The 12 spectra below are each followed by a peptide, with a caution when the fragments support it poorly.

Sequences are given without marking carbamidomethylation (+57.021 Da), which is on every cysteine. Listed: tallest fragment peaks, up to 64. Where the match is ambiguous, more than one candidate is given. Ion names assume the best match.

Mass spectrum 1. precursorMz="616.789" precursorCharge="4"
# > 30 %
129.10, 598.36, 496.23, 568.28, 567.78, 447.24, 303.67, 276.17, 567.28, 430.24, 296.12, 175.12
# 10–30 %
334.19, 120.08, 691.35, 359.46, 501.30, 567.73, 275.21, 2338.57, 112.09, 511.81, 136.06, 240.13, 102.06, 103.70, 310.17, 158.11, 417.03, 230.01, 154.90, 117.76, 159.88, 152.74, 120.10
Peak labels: no ion series assigned
Assignment: no reliable match

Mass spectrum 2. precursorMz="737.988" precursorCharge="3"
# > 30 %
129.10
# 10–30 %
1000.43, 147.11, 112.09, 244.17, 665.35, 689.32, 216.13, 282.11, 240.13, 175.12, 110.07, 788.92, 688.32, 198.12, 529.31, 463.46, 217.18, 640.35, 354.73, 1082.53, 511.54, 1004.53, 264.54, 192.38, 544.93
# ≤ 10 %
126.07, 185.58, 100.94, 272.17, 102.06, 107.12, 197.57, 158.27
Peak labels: no ion series assigned
Assignment: not identified

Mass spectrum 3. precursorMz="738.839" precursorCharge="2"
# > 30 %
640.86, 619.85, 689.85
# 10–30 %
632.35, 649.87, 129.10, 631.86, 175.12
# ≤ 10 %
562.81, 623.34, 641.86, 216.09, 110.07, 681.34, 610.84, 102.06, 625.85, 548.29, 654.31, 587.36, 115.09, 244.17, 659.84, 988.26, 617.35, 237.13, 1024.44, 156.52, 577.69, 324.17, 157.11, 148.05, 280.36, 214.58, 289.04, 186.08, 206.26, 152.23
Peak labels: no ion series assigned
Assignment: not identified

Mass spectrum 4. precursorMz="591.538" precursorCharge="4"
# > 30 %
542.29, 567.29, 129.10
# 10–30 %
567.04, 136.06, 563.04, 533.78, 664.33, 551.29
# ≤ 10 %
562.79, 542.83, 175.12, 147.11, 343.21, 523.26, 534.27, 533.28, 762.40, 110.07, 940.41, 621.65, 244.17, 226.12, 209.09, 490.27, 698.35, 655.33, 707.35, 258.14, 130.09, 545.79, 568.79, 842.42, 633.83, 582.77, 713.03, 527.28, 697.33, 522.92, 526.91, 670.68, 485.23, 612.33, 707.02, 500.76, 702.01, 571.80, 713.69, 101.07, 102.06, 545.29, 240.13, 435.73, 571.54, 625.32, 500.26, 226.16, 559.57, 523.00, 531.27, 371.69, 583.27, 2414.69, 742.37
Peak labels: no ion series assigned
Assignment: unknown

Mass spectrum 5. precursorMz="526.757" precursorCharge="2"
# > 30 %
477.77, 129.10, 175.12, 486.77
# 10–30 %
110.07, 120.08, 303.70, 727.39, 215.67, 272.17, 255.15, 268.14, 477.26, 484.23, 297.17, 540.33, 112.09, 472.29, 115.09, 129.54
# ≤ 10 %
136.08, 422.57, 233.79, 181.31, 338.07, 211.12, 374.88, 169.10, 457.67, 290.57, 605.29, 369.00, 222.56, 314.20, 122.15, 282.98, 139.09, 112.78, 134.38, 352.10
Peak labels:
y1 +R	175.12
y2 +P	272.17
y4 +LS	472.29
y2-NH3	255.15
y6-H3PO4	727.39
b2-NH3	211.12
b3-H3PO4	297.17
parent-H3PO4^2	477.77
immonium R-NH3	112.09
Assignment: ARS[+79.9663]WLSPR [favoured] / ARSWLS[+79.9663]PR [outside chance]
Positional isomers that this scan does not fully resolve.
Taxon: Homo sapiens

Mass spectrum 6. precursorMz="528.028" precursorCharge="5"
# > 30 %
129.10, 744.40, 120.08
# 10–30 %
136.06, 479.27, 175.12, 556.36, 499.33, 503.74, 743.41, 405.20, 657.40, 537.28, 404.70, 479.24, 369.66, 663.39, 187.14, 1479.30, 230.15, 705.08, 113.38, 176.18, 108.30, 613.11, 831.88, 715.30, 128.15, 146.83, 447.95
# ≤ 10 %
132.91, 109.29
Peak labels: no ion series assigned
Assignment: no confident match

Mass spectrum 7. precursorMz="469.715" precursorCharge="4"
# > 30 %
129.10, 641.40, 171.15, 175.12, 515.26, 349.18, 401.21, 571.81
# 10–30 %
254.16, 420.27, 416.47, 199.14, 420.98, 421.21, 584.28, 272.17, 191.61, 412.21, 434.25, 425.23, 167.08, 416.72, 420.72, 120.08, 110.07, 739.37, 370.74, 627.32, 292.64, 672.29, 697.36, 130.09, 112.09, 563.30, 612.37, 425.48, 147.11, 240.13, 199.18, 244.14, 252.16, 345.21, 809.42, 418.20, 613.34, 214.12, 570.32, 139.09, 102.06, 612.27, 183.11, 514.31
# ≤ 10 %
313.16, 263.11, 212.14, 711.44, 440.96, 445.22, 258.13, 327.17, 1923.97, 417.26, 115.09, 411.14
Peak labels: no ion series assigned
Assignment: no peptide assigned

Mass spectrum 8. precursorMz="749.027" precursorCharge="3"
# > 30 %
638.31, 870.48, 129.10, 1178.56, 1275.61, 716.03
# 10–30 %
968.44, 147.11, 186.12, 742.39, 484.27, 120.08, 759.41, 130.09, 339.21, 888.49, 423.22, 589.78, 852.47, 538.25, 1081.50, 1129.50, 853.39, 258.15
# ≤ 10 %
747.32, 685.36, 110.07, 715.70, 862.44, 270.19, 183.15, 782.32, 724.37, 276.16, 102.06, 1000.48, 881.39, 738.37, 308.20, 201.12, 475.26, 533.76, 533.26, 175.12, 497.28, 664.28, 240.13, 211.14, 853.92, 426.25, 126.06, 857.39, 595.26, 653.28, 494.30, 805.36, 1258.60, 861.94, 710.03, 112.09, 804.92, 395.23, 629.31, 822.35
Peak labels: no ion series assigned
Assignment: no peptide assigned

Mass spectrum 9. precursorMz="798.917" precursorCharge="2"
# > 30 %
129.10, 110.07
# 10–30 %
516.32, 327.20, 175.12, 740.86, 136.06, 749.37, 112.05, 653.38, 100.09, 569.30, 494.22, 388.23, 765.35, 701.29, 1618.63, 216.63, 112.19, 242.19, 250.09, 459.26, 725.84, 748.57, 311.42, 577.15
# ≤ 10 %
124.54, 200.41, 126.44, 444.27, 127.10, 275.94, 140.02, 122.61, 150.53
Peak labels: no ion series assigned
Assignment: unidentified

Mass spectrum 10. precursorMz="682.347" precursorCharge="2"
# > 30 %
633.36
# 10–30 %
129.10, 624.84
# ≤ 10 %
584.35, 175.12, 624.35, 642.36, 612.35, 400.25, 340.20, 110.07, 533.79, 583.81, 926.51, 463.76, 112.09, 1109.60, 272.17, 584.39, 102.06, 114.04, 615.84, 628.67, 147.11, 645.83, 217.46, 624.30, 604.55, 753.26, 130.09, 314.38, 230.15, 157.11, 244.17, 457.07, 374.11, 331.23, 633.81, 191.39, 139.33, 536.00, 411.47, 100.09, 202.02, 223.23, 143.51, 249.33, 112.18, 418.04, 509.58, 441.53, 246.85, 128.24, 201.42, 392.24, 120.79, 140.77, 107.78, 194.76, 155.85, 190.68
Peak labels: no ion series assigned
Assignment: no peptide assigned

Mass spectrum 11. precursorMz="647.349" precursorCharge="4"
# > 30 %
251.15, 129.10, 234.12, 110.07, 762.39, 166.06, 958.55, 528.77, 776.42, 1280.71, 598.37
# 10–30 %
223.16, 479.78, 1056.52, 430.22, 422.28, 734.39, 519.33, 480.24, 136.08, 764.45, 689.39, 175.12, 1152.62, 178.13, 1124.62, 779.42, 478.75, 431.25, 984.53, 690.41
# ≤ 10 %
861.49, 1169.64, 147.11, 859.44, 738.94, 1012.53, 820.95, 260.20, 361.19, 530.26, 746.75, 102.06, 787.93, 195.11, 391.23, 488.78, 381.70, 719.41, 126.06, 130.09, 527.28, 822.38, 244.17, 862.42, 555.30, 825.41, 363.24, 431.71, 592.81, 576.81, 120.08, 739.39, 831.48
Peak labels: no ion series assigned
Assignment: no peptide assigned

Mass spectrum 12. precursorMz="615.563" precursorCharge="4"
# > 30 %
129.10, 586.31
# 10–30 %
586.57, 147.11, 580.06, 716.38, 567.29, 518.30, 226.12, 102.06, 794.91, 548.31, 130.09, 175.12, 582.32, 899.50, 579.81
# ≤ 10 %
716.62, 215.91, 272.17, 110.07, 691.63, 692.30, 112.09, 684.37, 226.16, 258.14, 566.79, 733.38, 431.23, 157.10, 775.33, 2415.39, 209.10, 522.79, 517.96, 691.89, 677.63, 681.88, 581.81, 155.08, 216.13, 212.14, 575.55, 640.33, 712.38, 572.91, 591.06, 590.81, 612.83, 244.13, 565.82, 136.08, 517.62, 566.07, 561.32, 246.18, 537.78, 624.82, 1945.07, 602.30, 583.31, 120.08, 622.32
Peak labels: no ion series assigned
Assignment: no confident match

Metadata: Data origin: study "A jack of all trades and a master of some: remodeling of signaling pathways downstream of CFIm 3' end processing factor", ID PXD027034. The sample originates from Homo sapiens. MS used: Q Exactive HF.